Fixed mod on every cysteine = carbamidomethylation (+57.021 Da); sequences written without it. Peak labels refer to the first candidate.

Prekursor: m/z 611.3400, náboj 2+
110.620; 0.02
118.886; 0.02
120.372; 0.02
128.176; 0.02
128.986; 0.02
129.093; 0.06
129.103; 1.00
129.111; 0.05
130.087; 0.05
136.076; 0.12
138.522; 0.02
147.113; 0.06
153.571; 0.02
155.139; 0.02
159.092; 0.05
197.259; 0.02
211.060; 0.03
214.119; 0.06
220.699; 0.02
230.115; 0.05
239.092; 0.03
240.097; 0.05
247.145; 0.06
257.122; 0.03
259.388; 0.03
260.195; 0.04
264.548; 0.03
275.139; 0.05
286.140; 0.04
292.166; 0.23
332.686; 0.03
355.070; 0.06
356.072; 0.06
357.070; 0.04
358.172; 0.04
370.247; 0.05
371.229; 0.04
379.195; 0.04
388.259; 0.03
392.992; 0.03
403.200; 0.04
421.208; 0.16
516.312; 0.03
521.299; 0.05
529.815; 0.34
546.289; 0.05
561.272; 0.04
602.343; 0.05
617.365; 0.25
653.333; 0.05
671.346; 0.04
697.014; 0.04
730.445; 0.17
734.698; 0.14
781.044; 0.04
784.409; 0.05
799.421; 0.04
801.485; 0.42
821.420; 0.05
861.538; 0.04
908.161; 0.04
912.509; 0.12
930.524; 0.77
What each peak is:
147.113,y1
260.195,y2
388.259,y3
516.312,y4
617.365,y5
730.445,y6
801.485,y7
930.524,y8
529.815,y9²⁺
292.166,b2
421.208,b3
129.103,y1-H2O
130.087,y1-NH3
370.247,y3-H2O
371.229,y3-NH3
912.509,y8-H2O
521.299,y9-NH3²⁺
275.139,b2-NH3
403.200,b3-H2O
602.343,parent-H2O²⁺
230.115,int. TQ
358.172,int. TQQ
136.076,immonium Y
Top hit: YKEALTQQLK [probable, 90%]
PTMs: none; Cleavages seen: 9 of 9; Residues the ladder does not order: none

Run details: This one is from Homo sapiens. Fragmentation mode: HCD.